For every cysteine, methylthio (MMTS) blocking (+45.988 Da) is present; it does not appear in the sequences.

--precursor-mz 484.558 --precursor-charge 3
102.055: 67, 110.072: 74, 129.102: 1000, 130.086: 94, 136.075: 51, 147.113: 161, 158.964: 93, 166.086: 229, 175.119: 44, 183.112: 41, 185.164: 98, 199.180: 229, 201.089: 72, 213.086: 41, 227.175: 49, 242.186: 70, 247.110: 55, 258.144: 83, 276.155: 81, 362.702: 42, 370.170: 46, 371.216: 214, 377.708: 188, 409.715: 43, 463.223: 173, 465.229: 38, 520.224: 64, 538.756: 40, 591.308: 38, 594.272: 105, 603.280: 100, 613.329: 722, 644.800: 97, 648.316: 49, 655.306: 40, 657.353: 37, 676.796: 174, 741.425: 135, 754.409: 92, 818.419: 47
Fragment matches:
147.113 → y1+
276.155 → y2+
520.224 → y4+
648.316 → y5+
818.419 → y7+
409.715 → y7++
538.756 → y9++
603.280 → y10++
676.796 → y11++
247.110 → b2+
129.102 → y1-H2O+
130.086 → y1-NH3+
258.144 → y2-H2O+
465.229 → y8-H2O++
594.272 → y10-H2O++
644.800 → y11-CH4SO++
183.112 → b2-CH4SO+
463.223 → prec-CH4SO+++
102.055 → Imm-E
Match: VM[Oxidation]EEEGLKDEEK (confidence 99%)
Chemical formula: C59H98N14O26S
Explained intensity: 49%
Bonds covered: 8 of 11
Source protein: Serine/threonine-protein kinase 38 (STK38, Q15208)
Protein positions: 51-62
Protein's organism: Homo sapiens
Neutral mass: 1450.652 Da
Residues whose order the peaks leave open: G6-L7, D9-E10

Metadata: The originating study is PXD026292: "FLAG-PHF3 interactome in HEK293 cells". In terms of species, the sample is from Homo sapiens. The sample: strain: HEK293T; material: cells (anti-FLAG immunoprecipitate); time: 48 h after transfection; extract: glycine eluate, trypsin digest. Digest: trypsin. The mass spectrometer used was Q Exactive, with HCD as the fragmentation method.